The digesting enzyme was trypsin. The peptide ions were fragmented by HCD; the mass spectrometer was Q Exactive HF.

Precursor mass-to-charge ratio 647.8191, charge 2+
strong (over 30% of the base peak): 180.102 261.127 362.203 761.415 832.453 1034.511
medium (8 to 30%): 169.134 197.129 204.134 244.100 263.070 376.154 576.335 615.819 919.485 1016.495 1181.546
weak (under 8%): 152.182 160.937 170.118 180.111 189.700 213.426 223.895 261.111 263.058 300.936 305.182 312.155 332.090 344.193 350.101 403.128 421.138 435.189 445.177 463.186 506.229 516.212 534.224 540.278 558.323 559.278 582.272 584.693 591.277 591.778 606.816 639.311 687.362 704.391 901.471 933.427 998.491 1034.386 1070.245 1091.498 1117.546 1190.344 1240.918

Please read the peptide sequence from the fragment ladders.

The precursor ion (m/z 647.8191, charge 2+) has a neutral mass of 1293.624 Da.

y ladder from the C-terminus, baseline water + proton = 19.018:
y2 204.134: +185.116 = possibly G + K (order not shown)
y3 305.182: +101.048 = T
y4 362.203: +57.021 = G
y 576.335: +214.132 = possibly L/I + T (order not shown)
y 704.391: +128.056 = Q
y 761.415: +57.024 = G
y 832.453: +71.038 = A
y 919.485: +87.032 = S
y 1034.511: +115.026 = D
y 1181.546: +147.035 = M(+15.99)
From the end of the y ladder to the whole peptide (MH+): 113.08 = L/I

b series, N-terminal residue first, counted from a proton (1.007):
b2 261.127: +260.120 = possibly L/I + M(+15.99), or P + Y (order not shown)
b3 376.154: +115.027 = D
b4 463.186: +87.032 = S
b5 534.224: +71.038 = A
b 933.427: +399.203 = a stretch of undetermined residues
b 1091.498: +158.071 = possibly A + S, or G + T (order not shown)
Beyond the last b ion, up to the whole peptide (MH+, less water): 185.12 = possibly G + K (order not shown)

Putting the steps together: LM(ox)DSAGQ[214.132]GT[185.116]. This is not a full sequence. L stands for leucine or isoleucine, which have the same mass.

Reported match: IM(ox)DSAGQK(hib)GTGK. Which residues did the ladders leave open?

The gap of 214.132 is K(hib), calculated 214.132.
The gap of 185.116 is GK, calculated 185.116.
Peptide mass: 1293.623 Da (calculated).

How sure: 90%
Peak labels: 204.13 -> y2, 305.18 -> y3, 362.20 -> y4, 576.34 -> y5, 704.39 -> y6, 761.42 -> y7, 832.45 -> y8, 919.49 -> y9, 1034.51 -> y10, 1181.55 -> y11, 591.28 -> y11^2, 261.13 -> b2, 376.15 -> b3, 463.19 -> b4, 534.22 -> b5, 933.43 -> b8, 1091.50 -> b10, 344.19 -> y4-H2O, 558.32 -> y5-H2O, 687.36 -> y6-NH3, 901.47 -> y9-H2O, 1016.50 -> y10-H2O, 1117.55 -> y11-CH4SO, 559.28 -> y11-CH4SO^2, 582.27 -> y11-H2O^2, 197.13 -> b2-CH4SO, 312.16 -> b3-CH4SO, 445.18 -> b4-H2O, 516.21 -> b5-H2O, 435.19 -> a4, 506.23 -> a5, 615.82 -> prec-CH4SO^2, 639.31 -> prec-NH3^2, 263.07 -> internal M(ox)D, 332.09 -> internal M(ox)DS-H2O, 350.10 -> internal M(ox)DS, 421.14 -> internal M(ox)DSA, 591.78 -> y11^2 13C